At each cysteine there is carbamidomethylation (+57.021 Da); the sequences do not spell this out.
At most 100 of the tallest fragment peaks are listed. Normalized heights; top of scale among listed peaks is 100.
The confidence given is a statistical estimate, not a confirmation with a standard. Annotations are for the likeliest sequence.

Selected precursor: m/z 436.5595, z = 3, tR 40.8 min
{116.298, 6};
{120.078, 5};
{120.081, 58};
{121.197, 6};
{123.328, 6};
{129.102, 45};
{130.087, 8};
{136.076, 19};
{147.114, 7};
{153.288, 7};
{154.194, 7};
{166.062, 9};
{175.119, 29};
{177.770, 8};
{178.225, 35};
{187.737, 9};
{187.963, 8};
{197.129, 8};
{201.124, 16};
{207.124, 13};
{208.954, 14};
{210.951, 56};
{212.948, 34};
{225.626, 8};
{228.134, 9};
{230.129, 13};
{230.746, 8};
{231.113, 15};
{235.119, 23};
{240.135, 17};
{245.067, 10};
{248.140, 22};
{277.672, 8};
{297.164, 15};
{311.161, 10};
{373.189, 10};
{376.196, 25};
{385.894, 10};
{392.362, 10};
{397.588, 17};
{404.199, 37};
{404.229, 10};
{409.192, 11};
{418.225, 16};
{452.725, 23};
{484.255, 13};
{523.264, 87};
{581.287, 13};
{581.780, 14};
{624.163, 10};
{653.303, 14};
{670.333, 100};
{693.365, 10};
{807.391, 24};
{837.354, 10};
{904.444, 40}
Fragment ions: 120.078 is b2-H2O^2; 120.081 is imm(F); 175.119 is y1; 207.124 is internal PH-CO; 235.119 is internal PH; 240.135 is b2-NH3; 311.161 is b5-NH3^2; 373.189 is internal QFP; 376.196 is y3; 404.199 is y6^2; 404.229 is b3; 452.725 is y7^2; 484.255 is b4-NH3; 523.264 is y4; 581.287 is y9-H2O^2; 581.780 is y9-NH3^2; 653.303 is y5-NH3; 670.333 is y5; 807.391 is y6; 904.444 is y7
Candidate: KQFPHFFNSR, 0.99
PTMs: none; Theoretical neutral mass: 1306.6571 Da; Explained intensity: 52%; Bond coverage: 6 of 9

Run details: This one is from Plasmodium berghei ANKA. Recorded for this sample: strain: ANKA. Proteins were proteolysed with trypsin. Spectra were acquired on Orbitrap Fusion Lumos.